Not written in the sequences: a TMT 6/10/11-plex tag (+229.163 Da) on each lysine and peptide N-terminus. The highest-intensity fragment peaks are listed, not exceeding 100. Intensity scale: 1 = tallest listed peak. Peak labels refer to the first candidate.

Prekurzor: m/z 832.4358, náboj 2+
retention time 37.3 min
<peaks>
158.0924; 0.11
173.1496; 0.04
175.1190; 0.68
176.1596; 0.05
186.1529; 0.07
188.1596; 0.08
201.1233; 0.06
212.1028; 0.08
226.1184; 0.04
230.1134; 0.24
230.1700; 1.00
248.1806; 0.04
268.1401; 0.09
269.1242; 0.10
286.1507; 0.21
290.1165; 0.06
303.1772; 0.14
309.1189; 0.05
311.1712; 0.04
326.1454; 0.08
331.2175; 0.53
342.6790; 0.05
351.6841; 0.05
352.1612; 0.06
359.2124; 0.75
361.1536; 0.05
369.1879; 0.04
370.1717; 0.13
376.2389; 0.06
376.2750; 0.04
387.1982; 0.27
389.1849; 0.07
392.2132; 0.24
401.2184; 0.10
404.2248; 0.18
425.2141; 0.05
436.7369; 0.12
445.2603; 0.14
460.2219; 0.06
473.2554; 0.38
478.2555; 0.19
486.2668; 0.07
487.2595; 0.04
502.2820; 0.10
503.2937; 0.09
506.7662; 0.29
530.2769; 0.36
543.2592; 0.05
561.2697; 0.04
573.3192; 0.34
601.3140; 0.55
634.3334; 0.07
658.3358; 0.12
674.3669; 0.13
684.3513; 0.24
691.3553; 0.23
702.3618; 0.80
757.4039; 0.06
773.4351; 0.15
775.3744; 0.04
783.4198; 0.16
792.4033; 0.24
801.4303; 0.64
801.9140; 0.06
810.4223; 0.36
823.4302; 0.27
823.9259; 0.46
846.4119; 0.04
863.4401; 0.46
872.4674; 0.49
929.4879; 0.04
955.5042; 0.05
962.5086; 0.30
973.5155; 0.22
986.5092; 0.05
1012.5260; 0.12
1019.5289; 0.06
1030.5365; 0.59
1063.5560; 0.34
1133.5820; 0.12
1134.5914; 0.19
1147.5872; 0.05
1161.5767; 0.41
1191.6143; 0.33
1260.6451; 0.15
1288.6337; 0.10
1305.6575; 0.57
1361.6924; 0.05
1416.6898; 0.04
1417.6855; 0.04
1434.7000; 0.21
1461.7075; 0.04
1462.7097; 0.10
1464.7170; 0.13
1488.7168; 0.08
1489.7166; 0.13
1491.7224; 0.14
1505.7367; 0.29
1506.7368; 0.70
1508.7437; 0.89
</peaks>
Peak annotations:
- y1 +R, 175.1190
- y2 +Q, 303.1772
- y3 +T, 404.2248
- y4 +V, 503.2937
- y5 +M, 634.3334
- y6 +G, 691.3553
- y7 +T, 792.4033
- y8 +A, 863.4401
- y9 +V, 962.5086
- y10 +T, 1063.5560
- y11 +A, 1134.5914
- y12 +G, 1191.6143
- y13 +N, 1305.6575
- b1 +E, 359.2124
- b2 +N, 473.2554
- b3 +G, 530.2769
- b4 +A, 601.3140
- b5 +T, 702.3618
- b6 +V, 801.4303
- b7 +A, 872.4674
- b8 +T, 973.5155
- b9 +G, 1030.5365
- b10 +M, 1161.5767
- b11 +V, 1260.6451
- b12 +T, 1361.6924
- y1-NH3, 158.0924
- y2-NH3, 286.1507
- y3-NH3, 387.1982
- y4-NH3, 486.2668
- y7-NH3, 775.3744
- y8-NH3, 846.4119
- y13-NH3, 1288.6337
- b5-H2O, 684.3513
- b6-H2O, 783.4198
- b8-H2O, 955.5042
- b9-H2O, 1012.5260
- a1, 331.2175
- a2, 445.2603
- a3, 502.2820
- a4, 573.3192
- a5, 674.3669
- a6, 773.4351
- a10, 1133.5820
- p-H2O++, 823.4302
- p-NH3++, 823.9259
- TV internal, 201.1233
- TQ-H2O internal, 212.1028
- TQ internal, 230.1134
- TGM internal, 290.1165
- ATGM internal, 361.1536
- TGMV internal, 389.1849
- MVTQ internal, 460.2219
- intact tag, 230.1700
Candidates:
1. ENGATVATGMVTQR, probability 0.99
Chemical formula: C65[13C]4H119N20[15N]O24S; Calculated monoisotopic mass: 1662.8562 Da; Error: +0.5 ppm; Intensity explained: 71%; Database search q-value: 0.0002; Observed mass: 1662.857 Da

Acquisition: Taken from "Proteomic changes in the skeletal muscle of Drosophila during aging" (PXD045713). In terms of species, the sample is from Drosophila melanogaster. Recorded for this sample: run type: fraction series; strain: w1118; material: thorax (skeletal muscle), male; mixed conditions: age 1 week and 8 weeks; fraction: 8. The digesting enzyme was trypsin. The peptide ions were fragmented by HCD; the mass spectrometer was Orbitrap Fusion.